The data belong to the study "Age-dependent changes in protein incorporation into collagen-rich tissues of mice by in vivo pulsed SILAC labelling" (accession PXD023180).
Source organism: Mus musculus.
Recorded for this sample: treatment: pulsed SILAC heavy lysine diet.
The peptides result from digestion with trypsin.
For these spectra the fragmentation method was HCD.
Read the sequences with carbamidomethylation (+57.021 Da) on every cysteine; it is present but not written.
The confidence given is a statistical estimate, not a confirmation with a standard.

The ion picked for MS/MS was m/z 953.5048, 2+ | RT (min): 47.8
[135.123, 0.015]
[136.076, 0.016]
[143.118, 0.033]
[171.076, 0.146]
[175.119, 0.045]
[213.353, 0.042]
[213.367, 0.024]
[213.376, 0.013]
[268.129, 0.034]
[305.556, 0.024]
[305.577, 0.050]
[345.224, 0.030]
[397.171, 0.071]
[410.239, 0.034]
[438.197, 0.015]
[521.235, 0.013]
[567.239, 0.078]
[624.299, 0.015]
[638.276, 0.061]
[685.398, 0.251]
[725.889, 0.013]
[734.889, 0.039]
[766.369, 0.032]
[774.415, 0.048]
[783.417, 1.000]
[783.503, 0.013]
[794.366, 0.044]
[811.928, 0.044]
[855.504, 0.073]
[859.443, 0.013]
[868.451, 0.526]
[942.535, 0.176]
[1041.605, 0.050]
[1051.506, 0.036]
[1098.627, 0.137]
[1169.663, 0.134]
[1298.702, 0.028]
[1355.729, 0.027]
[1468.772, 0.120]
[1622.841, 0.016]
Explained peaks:
y17^2	783.417
y19^2	868.451
y7	685.398
y10	942.535
internal-P[Oxidation]G	171.076
y12	1098.627
y13	1169.663
y16	1468.772
internal-P[Oxidation]GPP[Oxidation]GE	567.239
y9	855.504
internal-PP[Oxidation]GE	397.171
y11	1041.605
y17-18^2	774.415
y1	175.119
y18^2	811.928
y16^2	734.889
b12	1051.506
internal-P[Oxidation]GP	268.129
a2	143.118
y3	345.224
y14	1298.702
y15	1355.729
y18	1622.841
internal-P[Oxidation]GPP[Oxidation]G	438.197
y16-18^2	725.889
y19-18^2	859.443
Potential peptides:
1. GLP[Oxidation]GPP[Oxidation]GEAGVSGLP[Oxidation]GGIGLR | 75%